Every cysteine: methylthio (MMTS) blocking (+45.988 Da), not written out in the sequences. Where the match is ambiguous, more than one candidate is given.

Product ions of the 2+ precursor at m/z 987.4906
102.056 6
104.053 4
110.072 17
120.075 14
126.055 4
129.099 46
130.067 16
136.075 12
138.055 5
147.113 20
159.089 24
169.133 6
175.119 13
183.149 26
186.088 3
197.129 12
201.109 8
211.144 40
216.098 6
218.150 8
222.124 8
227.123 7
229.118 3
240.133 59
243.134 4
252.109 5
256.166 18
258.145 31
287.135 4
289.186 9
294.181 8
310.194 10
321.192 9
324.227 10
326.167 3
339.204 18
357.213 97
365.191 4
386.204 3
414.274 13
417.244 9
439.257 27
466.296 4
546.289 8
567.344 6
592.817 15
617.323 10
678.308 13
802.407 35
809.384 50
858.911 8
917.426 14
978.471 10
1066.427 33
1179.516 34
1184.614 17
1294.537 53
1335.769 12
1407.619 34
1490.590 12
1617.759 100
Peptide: EKVPLIDLCDGQAEQAAK
Posterior probability: 0.99
Monoisotopic mass: 1972.9598 Da; Mass error: +3.5 ppm; Explained intensity: 70%; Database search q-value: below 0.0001; Precursor neutral mass: 1972.967 Da
Assigned peaks: 147.113: y1, 218.150: y2, 289.186: y3, 417.244: y4, 546.289: y5, 617.323: y6, 802.407: y8, 917.426: y9, 1066.427: y10, 1179.516: y11, 1294.537: y12, 1407.619: y13, 1617.759: y15, 809.384: y15(2+), 858.911: y16(2+), 258.145: b2, 357.213: b3, 567.344: b5, 240.133: b2-18, 339.204: b3-18, 102.056: a1, 978.471: precursor-18(2+), 169.133: internal VP-28, 183.149: internal PL-28, 186.088: internal GQ, 197.129: internal VP, 211.144: internal PL, 229.118: internal ID, 324.227: internal PLI, 439.257: internal PLID

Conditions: The sample was obtained from Gallus gallus. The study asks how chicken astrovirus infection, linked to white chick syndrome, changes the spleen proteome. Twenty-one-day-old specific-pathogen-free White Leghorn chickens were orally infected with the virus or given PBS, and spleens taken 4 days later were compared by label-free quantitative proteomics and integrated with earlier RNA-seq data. Experimental condition: strain: specific-pathogen-free White Leghorn; material: spleen; time: 4 days post-infection. Enzyme used for proteolysis: trypsin. Tandem mass spectra were obtained on Q Exactive.